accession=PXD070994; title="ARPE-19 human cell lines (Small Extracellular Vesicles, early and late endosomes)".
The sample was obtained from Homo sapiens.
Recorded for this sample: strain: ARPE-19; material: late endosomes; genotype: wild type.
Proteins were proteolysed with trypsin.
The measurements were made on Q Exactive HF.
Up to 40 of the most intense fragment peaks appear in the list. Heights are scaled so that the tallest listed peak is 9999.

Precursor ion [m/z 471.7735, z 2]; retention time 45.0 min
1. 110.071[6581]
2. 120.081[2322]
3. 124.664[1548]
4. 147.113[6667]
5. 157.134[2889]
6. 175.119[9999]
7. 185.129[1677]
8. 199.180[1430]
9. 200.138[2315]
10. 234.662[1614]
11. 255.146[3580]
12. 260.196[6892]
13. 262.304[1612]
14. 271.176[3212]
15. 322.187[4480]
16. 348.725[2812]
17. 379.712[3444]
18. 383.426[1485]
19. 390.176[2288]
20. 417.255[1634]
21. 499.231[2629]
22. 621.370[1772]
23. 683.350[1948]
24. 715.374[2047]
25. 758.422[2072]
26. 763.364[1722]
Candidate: AIHVFDLK 0.98
Modifications: none
Formula: C45H71N11O11
Precursor error: -1.1 ppm
Protein: Formin-like protein 2 (FMNL2, Q96PY5)
Species: Homo sapiens
Ions assigned: 147.113 (y1 +K), 260.196 (y2 +L), 758.422 (y6), 379.712 (y6++), 185.129 (b2 +AI), 322.187 (b3 +H), 683.350 (b6 +VFD), 157.134 (a2), 499.231 (internal-HVFD), 110.071 (immonium H), 120.081 (immonium F)